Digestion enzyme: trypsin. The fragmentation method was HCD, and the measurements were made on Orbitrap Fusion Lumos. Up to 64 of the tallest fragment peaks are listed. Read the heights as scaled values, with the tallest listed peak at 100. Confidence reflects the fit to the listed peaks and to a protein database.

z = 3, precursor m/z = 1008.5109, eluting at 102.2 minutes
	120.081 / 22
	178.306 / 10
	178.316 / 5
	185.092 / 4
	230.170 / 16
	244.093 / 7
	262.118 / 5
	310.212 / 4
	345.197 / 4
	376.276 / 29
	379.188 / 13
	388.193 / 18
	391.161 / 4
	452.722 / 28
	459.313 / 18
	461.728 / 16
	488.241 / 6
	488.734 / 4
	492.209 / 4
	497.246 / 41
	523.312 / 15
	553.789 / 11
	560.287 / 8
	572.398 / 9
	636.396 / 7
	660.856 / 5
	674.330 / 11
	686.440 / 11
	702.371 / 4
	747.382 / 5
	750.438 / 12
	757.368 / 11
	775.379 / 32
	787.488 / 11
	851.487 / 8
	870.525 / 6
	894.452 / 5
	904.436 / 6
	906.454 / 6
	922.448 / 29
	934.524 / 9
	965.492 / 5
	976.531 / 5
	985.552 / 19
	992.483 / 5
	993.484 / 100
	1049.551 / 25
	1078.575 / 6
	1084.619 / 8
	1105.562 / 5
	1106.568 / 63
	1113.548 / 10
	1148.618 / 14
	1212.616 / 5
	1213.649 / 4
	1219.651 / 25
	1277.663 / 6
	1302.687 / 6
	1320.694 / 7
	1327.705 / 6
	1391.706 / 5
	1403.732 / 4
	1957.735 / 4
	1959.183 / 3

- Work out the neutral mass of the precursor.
  Taking the proton mass 1.00728 off the m/z and then multiplying by 3 gives 3022.511 Da.

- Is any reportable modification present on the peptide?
  Yes, namely a TMT 6/10/11-plex tag on the N-terminus, oxidation on M17, oxidation on M21 and a TMT 6/10/11-plex tag on K22.

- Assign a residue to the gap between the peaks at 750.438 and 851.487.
  With a residue mass of 101.048, threonine (T) matches the gap of 101.049.

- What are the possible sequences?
  [TMT6plex]-DSQNTFALLTTFNEVDM[Oxidation]TNLM[Oxidation]K[TMT6plex]
Match confidence: confident

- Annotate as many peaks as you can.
  120.081 imm. F, 230.170 tag ion, 244.093 internal NE, 262.118 internal FN, 345.197 b1, 376.276 y1, 391.161 internal FNE, 459.313 y2-CH4SO, 492.209 internal TFNE, 523.312 y2, 560.287 b3, 572.398 y3-CH4SO, 636.396 y3, 674.330 b4, 686.440 y4-CH4SO, 747.382 a5, 750.438 y4, 757.368 b5-H2O, 775.379 b5, 787.488 y5-CH4SO, 851.487 y5, 894.452 a6, 904.436 b6-H2O, 922.448 b6, 934.524 y6-CH4SO, 965.492 a7, 993.484 b7, 1049.551 y7-CH4SO, 1078.575 a8, 1106.568 b8, 1113.548 y7, 1148.618 y8-CH4SO, 1212.616 y8, 1219.651 b9, 1277.663 y9-CH4SO, 1302.687 b10-H2O, 1320.694 b10, 1391.706 y10-CH4SO, 1403.732 b11-H2O

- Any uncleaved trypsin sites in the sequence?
  No site was missed.